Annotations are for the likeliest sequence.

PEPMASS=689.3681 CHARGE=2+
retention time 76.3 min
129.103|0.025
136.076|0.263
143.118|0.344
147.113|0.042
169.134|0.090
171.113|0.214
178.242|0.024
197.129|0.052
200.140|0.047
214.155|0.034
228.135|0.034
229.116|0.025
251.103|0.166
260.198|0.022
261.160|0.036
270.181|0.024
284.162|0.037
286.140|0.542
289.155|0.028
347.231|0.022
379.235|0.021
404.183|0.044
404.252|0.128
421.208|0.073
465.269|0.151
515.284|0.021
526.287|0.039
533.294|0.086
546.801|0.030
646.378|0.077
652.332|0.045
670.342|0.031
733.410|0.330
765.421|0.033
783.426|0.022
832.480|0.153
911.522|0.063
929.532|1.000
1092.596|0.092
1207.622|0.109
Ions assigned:
y1	147.113
y2	260.198
y3	347.231
y4	404.252
y5	533.294
y6	646.378
y7	733.410
y8	832.480
y9	929.532
y9²⁺	465.269
y10	1092.596
y10²⁺	546.801
y11	1207.622
b2	171.113
b3	286.140
y1-H2O	129.103
y5-H2O	515.284
y9-H2O	911.522
a2	143.118
PV-CO internal	169.134
PV internal	197.129
LD internal	229.116
PVS internal	284.162
PVSLE internal	526.287
Imm-Y	136.076
Proposed sequence: GLDYPVSLEGSLK (99%)
Calculated mass: 1376.7187 Da
Mass error: +2.1 ppm
Intensity explained: 86%
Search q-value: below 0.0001
Order taken from the database: G1-L2

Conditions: organism=Moorella thermoacetica ATCC 39073. Proteins were subjected to digestion with trypsin. Mass spectrometer: Orbitrap Fusion Lumos. Fragmentation method: HCD.